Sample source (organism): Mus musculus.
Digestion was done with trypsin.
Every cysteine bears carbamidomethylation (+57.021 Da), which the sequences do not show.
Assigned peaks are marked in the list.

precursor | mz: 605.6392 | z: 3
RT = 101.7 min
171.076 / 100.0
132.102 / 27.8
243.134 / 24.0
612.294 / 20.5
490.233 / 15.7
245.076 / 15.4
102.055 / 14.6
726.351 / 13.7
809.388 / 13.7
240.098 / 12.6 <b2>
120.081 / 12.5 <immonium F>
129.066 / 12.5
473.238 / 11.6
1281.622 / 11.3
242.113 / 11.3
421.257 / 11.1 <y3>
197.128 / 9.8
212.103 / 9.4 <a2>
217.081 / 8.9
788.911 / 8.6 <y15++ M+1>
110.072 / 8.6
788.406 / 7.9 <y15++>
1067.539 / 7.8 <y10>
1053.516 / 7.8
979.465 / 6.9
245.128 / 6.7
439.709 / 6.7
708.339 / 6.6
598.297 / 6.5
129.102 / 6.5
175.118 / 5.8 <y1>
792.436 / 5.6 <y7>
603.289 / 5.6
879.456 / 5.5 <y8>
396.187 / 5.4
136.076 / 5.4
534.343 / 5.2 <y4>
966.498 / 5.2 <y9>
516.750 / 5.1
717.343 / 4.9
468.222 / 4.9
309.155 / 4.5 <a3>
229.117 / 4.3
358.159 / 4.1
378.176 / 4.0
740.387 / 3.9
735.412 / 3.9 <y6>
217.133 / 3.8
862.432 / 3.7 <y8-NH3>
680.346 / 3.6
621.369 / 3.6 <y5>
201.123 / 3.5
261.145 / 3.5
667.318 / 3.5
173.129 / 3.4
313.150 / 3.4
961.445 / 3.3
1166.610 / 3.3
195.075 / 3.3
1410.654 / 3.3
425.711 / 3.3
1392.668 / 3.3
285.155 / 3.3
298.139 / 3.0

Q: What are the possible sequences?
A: [Gln->pyro-Glu]-QQPPNSITSSGNSLFVR - confident

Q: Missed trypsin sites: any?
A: The peptide contains none.

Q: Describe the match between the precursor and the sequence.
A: The theoretical value, m/z 605.6392, yields a relative error of -0.1 ppm.